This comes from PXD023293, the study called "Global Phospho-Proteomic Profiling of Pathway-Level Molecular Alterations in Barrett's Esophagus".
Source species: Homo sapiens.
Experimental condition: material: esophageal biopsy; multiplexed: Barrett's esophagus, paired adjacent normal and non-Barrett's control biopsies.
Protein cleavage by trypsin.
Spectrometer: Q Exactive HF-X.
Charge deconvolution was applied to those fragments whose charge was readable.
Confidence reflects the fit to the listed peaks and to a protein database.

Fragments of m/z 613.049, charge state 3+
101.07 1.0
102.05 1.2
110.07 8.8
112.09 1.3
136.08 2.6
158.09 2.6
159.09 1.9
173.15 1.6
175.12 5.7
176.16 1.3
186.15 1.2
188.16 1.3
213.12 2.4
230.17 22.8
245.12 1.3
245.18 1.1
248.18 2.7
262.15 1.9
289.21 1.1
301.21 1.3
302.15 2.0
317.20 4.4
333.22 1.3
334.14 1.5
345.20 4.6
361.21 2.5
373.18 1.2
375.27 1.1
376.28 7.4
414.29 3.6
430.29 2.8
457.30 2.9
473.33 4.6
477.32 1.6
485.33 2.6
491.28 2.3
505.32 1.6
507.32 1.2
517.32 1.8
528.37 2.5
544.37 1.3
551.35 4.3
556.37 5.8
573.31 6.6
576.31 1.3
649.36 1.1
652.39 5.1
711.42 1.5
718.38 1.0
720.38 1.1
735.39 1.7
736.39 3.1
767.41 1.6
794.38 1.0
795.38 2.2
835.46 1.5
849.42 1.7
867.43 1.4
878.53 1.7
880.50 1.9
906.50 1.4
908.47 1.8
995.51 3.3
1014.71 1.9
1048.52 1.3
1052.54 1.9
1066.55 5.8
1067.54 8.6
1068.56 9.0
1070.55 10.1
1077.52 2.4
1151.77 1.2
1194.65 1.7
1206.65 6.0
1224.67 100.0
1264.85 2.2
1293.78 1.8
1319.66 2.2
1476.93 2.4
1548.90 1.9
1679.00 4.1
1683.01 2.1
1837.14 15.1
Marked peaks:
m/z 376.28: y1 +K[+229.1629]
m/z 473.33: y2 +P
m/z 544.37: y3 +A
m/z 1014.71: y5 +LK[+229.1629]
m/z 1151.77: y6 +H
m/z 1264.85: y7 +L
m/z 1476.93: y9 +PD
m/z 361.21: b1 +[+229.1629]-M
m/z 1293.78: b7
m/z 333.22: a1
m/z 1837.14: prec
m/z 110.07: imm H
m/z 230.17: intact tag
Potential peptides:
- [+229.1629]-MPDLHLK[+229.1629]APK[+229.1629] (90%)
Modified residues: a TMT 6/10/11-plex tag on the N-terminus, a TMT 6/10/11-plex tag on K7 and a TMT 6/10/11-plex tag on K10 | Chemical formula: C76[13C]12H148N17[15N]3O19S | Theoretical neutral mass: 1836.1264 Da | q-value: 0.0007 | Protein's organism: Homo sapiens | Measured neutral mass: 1836.125 Da